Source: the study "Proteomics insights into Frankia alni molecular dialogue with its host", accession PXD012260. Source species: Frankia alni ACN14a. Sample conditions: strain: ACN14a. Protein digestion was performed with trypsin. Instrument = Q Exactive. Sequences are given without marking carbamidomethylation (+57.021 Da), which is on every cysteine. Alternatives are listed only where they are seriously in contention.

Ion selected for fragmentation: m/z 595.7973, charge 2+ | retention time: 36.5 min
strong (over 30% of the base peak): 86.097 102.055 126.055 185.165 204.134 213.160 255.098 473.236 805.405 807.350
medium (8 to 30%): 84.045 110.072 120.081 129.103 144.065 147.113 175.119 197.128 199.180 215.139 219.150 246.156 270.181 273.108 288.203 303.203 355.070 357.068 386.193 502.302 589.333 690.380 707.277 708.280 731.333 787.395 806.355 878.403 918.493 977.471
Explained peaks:
y1: 147.113
y2: 204.134
y3: 303.203
y5: 502.302
y6: 589.333
y7: 690.380
y8: 805.405
y9: 918.493
b1: 144.065
b2: 273.108
b3: 386.193
y1-H2O: 129.103
y8-H2O: 787.395
b2-H2O: 255.098
imm. E-H2O: 84.045
imm. L/I: 86.097
imm. E: 102.055
Candidate: [Acetyl]-TELDTSAQVGK (almost certain)
Precursor mass error: -2.2 ppm | Explained intensity: 51% | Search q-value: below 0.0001 | Observed mass: 1189.580 Da